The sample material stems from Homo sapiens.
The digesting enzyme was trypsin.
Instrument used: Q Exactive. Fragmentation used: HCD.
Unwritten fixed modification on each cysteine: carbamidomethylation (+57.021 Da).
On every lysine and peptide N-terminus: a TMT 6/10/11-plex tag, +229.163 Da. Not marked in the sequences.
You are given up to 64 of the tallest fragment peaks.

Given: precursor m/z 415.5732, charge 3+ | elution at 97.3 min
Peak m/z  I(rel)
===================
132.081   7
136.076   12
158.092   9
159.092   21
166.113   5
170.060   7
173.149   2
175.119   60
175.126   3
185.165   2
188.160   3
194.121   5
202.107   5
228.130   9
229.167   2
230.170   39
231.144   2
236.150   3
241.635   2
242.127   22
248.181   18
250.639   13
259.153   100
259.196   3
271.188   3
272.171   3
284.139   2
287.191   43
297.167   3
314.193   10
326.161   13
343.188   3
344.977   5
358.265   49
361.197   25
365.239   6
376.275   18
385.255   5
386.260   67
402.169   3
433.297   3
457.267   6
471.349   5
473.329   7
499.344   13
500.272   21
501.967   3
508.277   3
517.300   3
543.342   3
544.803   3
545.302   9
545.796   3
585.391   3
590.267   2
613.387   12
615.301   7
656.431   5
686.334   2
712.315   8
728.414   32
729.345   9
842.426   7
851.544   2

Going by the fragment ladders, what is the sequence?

The precursor m/z of 415.5732 at charge 3+ translates to a neutral mass of 1243.698 Da.

b series, reading in from the N-terminus, initial value a proton (1.007):
b1 287.191: +286.184 = G with the terminal +229.16
b2 386.260: +99.069 = V
b3 499.344: +113.084 = L/I
b4 613.387: +114.043 = N
b5 728.414: +115.027 = D
Gap between the last b ion and the whole peptide (MH+, less water): 498.28 = a gap that this step does not resolve

These singly charged ions give only part of the sequence: GVLND[498.28]. L stands for leucine or isoleucine, which have the same mass.

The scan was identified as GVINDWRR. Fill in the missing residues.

WRR weighs 498.282, for the gap of 498.28.
The peptide's calculated mass is 1243.699 Da.

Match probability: 99%
Peak labels:
175.119 y1
166.113 y2^2
517.300 y3
259.153 y3^2
287.191 b1
386.260 b2
499.344 b3
613.387 b4
728.414 b5
158.092 y1-NH3
314.193 y2-NH3
500.272 y3-NH3
250.639 y3-NH3^2
615.301 y4-NH3
729.345 y5-NH3
842.426 y6-NH3
259.196 a1
358.265 a2
471.349 a3
585.391 a4
343.188 internal WR
159.092 Imm-W
230.170 intact tag